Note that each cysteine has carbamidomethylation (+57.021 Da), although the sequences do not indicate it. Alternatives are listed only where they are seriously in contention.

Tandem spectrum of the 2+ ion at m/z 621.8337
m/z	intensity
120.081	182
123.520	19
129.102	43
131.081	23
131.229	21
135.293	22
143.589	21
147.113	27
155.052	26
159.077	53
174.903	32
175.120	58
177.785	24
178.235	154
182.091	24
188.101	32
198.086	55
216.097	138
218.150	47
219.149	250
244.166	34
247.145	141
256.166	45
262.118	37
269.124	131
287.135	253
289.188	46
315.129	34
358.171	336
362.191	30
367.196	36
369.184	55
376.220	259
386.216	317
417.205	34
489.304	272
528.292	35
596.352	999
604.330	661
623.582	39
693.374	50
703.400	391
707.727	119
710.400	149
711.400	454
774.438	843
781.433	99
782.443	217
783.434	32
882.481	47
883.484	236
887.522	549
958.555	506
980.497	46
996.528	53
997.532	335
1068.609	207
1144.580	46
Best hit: VFNTANPLPNR [confident, 99%]
Mods: none; Chemical formula: C55H87N17O16; Explained intensity: 29%; Backbone bonds with an ion: 7 of 10; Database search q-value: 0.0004; Protein: Nuclear pore complex protein Nup214 (LOC113491935, A0A7E5V9H4); Protein's organism: Trichoplusia ni; Neutral mass: 1241.653 Da
Labelled peaks: y5+ (596.352) | y3+ (386.216) | int NTA (287.135) | a2+ (219.149) | F immonium (120.081) | y6+ (710.400) | b2+ (247.145) | int NTA-H2O (269.124) | y7+ (781.433) | y1+ (175.120) | y9+ (996.528) | y6-NH3+ (693.374) | y8+ (882.481)

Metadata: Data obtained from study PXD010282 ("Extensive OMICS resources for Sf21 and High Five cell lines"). The study's record names Spodoptera frugiperda and Trichoplusia ni. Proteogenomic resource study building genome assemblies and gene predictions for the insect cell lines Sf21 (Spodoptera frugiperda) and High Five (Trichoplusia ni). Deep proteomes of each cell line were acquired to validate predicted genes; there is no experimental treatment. Conditions of this sample: strain: High Five; material: cells; extract: tryptic peptides, high pH reversed-phase prefractionated; method: MaxQuant Andromeda peak list, HCD FTMS. Protein cleavage by trypsin. Where isotope peaks gave a fragment's charge, it was converted to its singly charged m/z.